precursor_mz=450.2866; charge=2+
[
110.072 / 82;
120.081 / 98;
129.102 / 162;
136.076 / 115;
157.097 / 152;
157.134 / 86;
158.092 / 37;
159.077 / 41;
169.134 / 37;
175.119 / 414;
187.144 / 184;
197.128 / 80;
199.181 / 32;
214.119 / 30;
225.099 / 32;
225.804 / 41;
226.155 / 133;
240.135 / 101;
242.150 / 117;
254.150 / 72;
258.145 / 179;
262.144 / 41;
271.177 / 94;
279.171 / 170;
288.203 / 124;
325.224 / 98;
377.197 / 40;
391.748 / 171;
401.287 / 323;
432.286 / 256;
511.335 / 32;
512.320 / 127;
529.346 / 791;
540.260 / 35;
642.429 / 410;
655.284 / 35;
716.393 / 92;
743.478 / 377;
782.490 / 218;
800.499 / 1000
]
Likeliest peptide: VGTLQILR [high, 99%]
Calculated monoisotopic mass: 898.5600 Da
Mass error: -1.5 ppm
Cleavages seen: 7 of 7
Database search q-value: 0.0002
Neutral mass: 898.559 Da
Order not shown by the fragments: none
Matched peaks:
* 129.102 = a2
* 157.097 = b2
* 158.092 = y1-NH3
* 159.077 = internal GT
* 175.119 = y1
* 240.135 = b3-H2O
* 242.150 = internal LQ
* 258.145 = b3
* 271.177 = y2-NH3
* 288.203 = y2
* 391.748 = y7-H2O(2+)
* 401.287 = y3
* 511.335 = y4-H2O
* 512.320 = y4-NH3
* 529.346 = y4
* 642.429 = y5
* 743.478 = y6
* 782.490 = y7-H2O
* 800.499 = y7

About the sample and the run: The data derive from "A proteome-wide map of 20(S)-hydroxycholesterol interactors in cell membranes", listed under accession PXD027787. This one is from Mus musculus. Sample conditions: strain: NIH3T3; material: cell lysate; extract: biotinylated 20(S)-hydroxycholesterol probe pulldown. Proteolysis: trypsin. Peptide fragmentation: HCD.